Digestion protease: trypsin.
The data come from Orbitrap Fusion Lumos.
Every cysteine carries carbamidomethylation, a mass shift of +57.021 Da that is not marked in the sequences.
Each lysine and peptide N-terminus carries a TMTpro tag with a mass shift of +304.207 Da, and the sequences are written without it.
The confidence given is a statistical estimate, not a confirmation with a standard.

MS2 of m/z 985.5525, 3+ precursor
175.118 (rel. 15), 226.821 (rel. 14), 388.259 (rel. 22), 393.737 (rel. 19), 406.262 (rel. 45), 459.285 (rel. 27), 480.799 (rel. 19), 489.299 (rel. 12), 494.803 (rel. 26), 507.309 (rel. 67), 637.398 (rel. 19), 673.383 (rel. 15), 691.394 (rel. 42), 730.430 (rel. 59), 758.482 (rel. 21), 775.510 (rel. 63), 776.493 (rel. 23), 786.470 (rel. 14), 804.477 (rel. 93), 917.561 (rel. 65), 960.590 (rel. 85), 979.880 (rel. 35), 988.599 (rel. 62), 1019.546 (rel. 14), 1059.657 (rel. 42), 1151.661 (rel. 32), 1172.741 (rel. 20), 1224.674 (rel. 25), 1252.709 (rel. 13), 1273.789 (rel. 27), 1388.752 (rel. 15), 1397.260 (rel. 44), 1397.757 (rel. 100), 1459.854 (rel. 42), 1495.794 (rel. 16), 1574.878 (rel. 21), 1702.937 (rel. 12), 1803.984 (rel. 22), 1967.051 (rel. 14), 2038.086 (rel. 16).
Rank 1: TTPSIIAYTQDGETLVGQPAKR (prob. 0.99)
Modifications: only the fixed ones | Formula: C118[13C]14H218N30[15N]4O41 | Monoisotopic mass: 2953.6370 Da | Explained intensity: 80% | Backbone bonds with an ion: 16 of 21 | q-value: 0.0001 | Precursor neutral mass: 2953.636 Da
Fragment ions: 175.12 y1; 775.51 y4; 388.26 y4^2; 960.59 y6; 480.80 y6^2; 1059.66 y7; 1172.74 y8; 1273.79 y9; 637.40 y9^2; 1459.85 y11; 730.43 y11^2; 1574.88 y12; 1702.94 y13; 1803.98 y14; 1967.05 y15; 2038.09 y16; 1019.55 y16^2; 1224.67 y20^2; 406.26 b1; 507.31 b2; 691.39 b4; 804.48 b5; 917.56 b6; 988.60 b7; 1151.66 b8; 1252.71 b9; 1495.79 b11; 758.48 y4-NH3; 489.30 b2-H2O; 673.38 b4-H2O; 786.47 b5-H2O; 979.88 prec-NH3^3